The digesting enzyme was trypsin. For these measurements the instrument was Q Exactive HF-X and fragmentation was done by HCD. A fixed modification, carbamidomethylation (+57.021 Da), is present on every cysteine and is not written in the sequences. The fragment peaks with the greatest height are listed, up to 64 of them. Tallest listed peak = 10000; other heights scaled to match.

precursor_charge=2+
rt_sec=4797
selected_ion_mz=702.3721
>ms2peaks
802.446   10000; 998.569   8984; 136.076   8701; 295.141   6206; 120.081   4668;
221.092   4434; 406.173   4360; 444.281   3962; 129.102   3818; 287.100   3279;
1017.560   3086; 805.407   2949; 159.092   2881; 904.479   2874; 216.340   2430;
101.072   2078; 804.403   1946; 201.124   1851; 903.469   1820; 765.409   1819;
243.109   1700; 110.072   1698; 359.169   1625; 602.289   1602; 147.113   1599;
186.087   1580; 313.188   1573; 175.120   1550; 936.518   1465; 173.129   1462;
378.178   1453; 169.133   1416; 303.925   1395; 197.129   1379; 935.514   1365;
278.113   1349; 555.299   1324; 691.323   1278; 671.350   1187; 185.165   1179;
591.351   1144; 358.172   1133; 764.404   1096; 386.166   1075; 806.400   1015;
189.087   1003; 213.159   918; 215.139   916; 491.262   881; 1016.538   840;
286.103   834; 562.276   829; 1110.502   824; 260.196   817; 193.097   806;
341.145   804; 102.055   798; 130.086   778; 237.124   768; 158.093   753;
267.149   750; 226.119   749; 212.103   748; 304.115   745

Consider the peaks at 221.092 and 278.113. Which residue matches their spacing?
Taking the difference yields 57.021, in agreement with glycine (G), residue mass 57.021.

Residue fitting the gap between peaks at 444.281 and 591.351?
Delta = 147.070; match: phenylalanine (F) (residue mass 147.068).

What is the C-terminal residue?
It is leucine or isoleucine (L/I).

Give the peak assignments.
m/z 260.20: y2 +KL
m/z 444.28: y4 +PS
m/z 591.35: y5 +F
m/z 802.45: y7 +PN
m/z 998.57: y9 +PV
m/z 221.09: b2 +YG
m/z 278.11: b3 +G
m/z 406.17: b4 +Q
m/z 602.29: b6 +PV
m/z 555.30: y10-NH3^2
m/z 193.10: a2
m/z 378.18: a4
m/z 243.11: internal GGQ
m/z 313.19: internal PSK
m/z 359.17: internal PNF
m/z 671.35: internal PNFPSK
m/z 101.07: immonium Q
m/z 120.08: immonium F
m/z 136.08: immonium Y

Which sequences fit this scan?
YGGQPVPNFPSKL (confident, 99%)